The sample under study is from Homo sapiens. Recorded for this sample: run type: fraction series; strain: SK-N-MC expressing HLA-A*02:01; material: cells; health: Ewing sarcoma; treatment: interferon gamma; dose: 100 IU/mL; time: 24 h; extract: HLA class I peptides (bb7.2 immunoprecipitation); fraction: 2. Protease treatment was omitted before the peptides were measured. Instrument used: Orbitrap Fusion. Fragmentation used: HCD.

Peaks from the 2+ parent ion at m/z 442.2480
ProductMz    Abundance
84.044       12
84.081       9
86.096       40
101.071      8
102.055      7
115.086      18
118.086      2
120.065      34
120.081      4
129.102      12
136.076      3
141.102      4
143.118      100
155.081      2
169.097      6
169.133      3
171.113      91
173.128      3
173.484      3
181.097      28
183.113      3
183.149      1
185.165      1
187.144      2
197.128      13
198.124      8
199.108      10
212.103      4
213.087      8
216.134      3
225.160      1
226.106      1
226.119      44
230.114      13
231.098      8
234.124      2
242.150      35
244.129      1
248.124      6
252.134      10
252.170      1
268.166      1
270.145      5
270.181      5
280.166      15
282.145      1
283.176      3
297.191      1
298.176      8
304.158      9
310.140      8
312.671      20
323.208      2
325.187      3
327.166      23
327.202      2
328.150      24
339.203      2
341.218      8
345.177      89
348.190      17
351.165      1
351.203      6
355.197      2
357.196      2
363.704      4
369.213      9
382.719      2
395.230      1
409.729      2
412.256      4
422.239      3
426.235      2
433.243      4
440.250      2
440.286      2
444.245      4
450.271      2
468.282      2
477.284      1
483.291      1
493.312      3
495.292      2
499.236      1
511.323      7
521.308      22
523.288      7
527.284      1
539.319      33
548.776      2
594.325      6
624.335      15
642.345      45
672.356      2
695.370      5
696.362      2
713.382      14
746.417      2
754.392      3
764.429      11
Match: GLAPTVPQT, 99%
Elemental formula: C39H66N10O13 | Mass error: +0.4 ppm | Bond coverage: 7 of 8 | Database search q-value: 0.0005 | Organism: Homo sapiens | Residues whose order the peaks leave open: G1-L2
Assigned peaks: 120.07 = y1 +T, 248.12 = y2 +Q, 345.18 = y3 +P, 444.25 = y4 +V, 642.35 = y6 +PT, 713.38 = y7 +A, 171.11 = b2 +GL, 242.15 = b3 +A, 339.20 = b4 +P, 440.25 = b5 +T, 539.32 = b6 +V, 764.43 = b8 +PQ, 102.06 = y1-H2O, 230.11 = y2-H2O, 231.10 = y2-NH3, 327.17 = y3-H2O, 328.15 = y3-NH3, 426.24 = y4-H2O, 527.28 = y5-H2O, 624.34 = y6-H2O, 695.37 = y7-H2O, 696.36 = y7-NH3, 422.24 = b5-H2O, 521.31 = b6-H2O, 746.42 = b8-H2O, 143.12 = a2, 412.26 = a5, 511.32 = a6, 433.24 = p-H2O^2+, 141.10 = internal-AP-CO, 169.10 = internal-AP, 169.13 = internal-VP-CO, 181.10 = internal-PT-H2O, 197.13 = internal-VP, 198.12 = internal-PQ-CO, 199.11 = internal-PT, 226.12 = internal-PQ, 252.13 = internal-APT-H2O, 270.15 = internal-APT, 280.17 = internal-PTV-H2O, 298.18 = internal-PTV, 325.19 = internal-VPQ, 369.21 = internal-APTV, 395.23 = internal-PTVP, 523.29 = internal-PTVPQ, 84.04 = Imm-Q-NH3, 86.10 = Imm-L/I, 101.07 = Imm-Q